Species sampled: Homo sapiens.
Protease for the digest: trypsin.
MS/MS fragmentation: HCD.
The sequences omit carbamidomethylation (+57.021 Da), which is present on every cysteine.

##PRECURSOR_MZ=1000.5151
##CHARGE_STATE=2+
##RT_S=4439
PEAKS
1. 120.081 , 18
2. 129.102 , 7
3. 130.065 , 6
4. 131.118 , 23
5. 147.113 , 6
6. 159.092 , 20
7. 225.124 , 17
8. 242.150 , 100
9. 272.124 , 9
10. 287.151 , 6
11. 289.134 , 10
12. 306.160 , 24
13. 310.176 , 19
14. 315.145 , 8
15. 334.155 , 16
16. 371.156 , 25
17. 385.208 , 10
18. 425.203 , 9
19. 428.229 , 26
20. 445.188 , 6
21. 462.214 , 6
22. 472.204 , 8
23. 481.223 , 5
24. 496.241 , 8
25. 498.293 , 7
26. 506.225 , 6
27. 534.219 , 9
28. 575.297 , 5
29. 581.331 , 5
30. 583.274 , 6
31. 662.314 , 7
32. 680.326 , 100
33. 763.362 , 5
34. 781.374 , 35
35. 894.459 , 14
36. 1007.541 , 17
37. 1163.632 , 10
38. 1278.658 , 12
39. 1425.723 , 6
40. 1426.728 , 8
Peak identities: 147.113 [y1], 310.176 [y2], 425.203 [y3], 496.241 [y4], 583.274 [y5], 680.326 [y6], 781.374 [y7], 894.459 [y8], 1007.541 [y9], 1163.632 [y11], 1278.658 [y12], 1425.723 [y13], 242.150 [b2], 428.229 [b3], 575.297 [b4], 129.102 [y1-H2O], 662.314 [y6-H2O], 763.362 [y7-H2O], 225.124 [b2-NH3], 272.124 [internal N(+0.98)GV], 287.151 [internal QW-CO], 306.160 [internal WF-CO], 315.145 [internal QW], 334.155 [internal WF], 371.156 [internal PSAD], 385.208 [internal N(+0.98)GVL], 462.214 [internal QWF], 481.223 [internal WFF], 534.219 [internal PSADY], 120.081 [immonium F], 159.092 [immonium W], 1426.728 [y13 M+1]
Best match: IQWFFN(+0.98)GVLLTPSADYK
Confidence: 99%
Calculated mass: 1999.0091 Da
Matched intensity: 89%
Species: Homo sapiens
Stretches of unproven order: I1-Q2, G7-V8